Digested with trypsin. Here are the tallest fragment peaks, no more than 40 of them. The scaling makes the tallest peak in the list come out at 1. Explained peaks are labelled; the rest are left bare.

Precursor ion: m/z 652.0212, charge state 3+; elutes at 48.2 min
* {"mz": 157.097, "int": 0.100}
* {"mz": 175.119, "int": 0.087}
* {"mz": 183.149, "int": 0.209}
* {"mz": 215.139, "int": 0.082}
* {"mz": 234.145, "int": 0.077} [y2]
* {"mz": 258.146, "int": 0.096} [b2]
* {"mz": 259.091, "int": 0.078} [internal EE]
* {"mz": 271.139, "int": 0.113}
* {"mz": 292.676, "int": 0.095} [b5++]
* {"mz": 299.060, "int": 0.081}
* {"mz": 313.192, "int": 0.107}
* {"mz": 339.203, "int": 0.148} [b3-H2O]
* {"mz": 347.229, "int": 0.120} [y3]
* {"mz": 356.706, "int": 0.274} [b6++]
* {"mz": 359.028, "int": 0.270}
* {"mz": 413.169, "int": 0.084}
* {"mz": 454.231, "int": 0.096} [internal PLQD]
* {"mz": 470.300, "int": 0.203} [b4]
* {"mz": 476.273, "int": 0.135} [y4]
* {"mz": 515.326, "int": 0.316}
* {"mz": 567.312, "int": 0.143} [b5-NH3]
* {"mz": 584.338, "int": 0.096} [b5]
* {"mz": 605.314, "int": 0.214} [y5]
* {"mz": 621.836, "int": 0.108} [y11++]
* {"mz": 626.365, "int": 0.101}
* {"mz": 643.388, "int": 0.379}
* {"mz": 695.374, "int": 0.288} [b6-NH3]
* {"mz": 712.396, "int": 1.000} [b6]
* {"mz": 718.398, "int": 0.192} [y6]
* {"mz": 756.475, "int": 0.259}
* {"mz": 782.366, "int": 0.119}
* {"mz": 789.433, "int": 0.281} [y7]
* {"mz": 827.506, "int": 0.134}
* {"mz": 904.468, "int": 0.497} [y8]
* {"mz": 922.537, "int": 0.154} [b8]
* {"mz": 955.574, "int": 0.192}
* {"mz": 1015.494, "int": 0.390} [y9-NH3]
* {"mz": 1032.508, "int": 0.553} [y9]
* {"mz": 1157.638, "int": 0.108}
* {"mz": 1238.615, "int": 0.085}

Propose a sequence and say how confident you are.
KEVINQPLQDALEELSK
How sure: almost certain
Also possible: none in contention

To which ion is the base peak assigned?
Peak at m/z 712.396, assigned b6: the first 6 residues (KEVINQ), charge 1+.